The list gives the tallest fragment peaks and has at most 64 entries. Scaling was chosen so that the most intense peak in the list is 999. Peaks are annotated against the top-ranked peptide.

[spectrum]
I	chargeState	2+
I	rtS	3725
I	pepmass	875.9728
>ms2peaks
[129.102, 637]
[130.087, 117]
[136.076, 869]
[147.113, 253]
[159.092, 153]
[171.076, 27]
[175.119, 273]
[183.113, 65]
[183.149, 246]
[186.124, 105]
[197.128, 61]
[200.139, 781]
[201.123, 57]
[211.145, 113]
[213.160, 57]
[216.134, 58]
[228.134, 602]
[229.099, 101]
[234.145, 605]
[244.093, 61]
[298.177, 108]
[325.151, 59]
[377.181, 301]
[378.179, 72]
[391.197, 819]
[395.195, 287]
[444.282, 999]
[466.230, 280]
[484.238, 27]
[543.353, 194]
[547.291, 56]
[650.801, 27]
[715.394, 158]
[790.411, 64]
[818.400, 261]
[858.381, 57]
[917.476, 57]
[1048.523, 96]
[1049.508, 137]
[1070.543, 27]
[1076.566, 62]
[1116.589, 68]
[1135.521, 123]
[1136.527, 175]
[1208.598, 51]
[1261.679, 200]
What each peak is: 147.113 (y1 +K); 234.145 (y2 +S); 444.282 (y4 +PL); 543.353 (y5 +V); 715.394 (y7 +GD); 1076.566 (y10 +DFV); 1261.679 (y12 +GK); 228.134 (b2 +NL); 391.197 (b3 +Y); 547.291 (b5 +VG); 790.411 (b7 +KD); 1208.598 (b11); 129.102 (y1-H2O); 130.087 (y1-NH3); 216.134 (y2-H2O); 200.139 (a2); 183.113 (LS-H2O internal); 183.149 (PL-CO internal); 186.124 (GK internal); 197.128 (VP internal); 201.123 (LS internal); 211.145 (PL internal); 298.177 (PLS internal); 136.076 (immonium Y)
Best match: NLYVGKDFVGDVPLSK
Certainty: secure, 99%
Modified residues: none
Calculated mass: 1749.9301 Da
Precursor error: +0.5 ppm
Bond coverage: 11 of 15
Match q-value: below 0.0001
Source protein: Mitochondrial uncoupling protein 1 (PUMP1, O81845)
Order taken from the database: N1-L2, F8-V9, G10-D11, P13-L14

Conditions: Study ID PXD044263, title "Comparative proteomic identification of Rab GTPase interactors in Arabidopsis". Material from Arabidopsis thaliana was analysed. Sample details: strain: Col-0; material: roots; treatment: naphthyl acetic acid; dose: 5 µM; time: 3 days after treatment (17 days growth); medium: 0.3x Murashige and Skoog, 1% sucrose, liquid; extract: anti-GFP co-immunoprecipitation of crosslinked microsomes. Protein digestion was performed with trypsin. Instrument used: Q Exactive.